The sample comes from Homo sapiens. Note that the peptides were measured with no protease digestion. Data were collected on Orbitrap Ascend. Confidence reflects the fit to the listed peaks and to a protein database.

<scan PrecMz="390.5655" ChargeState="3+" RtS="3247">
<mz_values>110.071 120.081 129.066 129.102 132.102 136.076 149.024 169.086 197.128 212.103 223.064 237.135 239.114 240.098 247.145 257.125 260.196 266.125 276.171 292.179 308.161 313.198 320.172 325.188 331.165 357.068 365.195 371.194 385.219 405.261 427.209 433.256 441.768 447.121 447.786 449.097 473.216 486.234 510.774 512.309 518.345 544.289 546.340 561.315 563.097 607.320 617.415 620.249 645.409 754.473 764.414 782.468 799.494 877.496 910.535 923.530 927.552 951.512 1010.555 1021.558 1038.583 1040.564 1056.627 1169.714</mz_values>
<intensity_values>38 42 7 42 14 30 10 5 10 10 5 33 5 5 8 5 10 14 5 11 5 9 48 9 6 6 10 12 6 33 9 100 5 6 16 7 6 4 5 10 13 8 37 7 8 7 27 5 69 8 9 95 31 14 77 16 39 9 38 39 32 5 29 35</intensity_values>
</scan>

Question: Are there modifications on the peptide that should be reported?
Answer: No, none to report.

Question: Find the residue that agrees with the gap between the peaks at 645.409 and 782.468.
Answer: Gap of 137.059 observed, consistent with residue mass 137.059 for histidine (H).

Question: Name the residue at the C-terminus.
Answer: L/I, that is, leucine or isoleucine.

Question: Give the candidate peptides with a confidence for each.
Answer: RYLIVHQQI
Estimated probability: 99%

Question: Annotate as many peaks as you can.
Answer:
- 110.071: Imm-H
- 132.102: y1
- 136.076: Imm-Y
- 237.135: VH internal
- 257.125: QQ internal
- 266.125: HQ internal
- 292.179: a2
- 320.172: b2
- 365.195: VHQ internal
- 371.194: y3-NH3
- 405.261: a3
- 433.256: b3
- 518.345: a4
- 546.340: b4
- 607.320: y5-NH3
- 617.415: a5
- 645.409: b5
- 754.473: a6
- 782.468: b6
- 1021.558: b8-NH3
- 1038.583: b8

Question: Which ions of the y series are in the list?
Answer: y1.

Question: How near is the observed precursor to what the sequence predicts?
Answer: Error in ppm: +2.6 (calculated m/z 390.5645).

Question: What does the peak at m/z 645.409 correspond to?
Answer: m/z 645.409 corresponds to b5, i.e. the first 5 residues (RYLIV), charge 1+.

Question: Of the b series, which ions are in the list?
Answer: b2, b3, b4, b5, b6 and b8.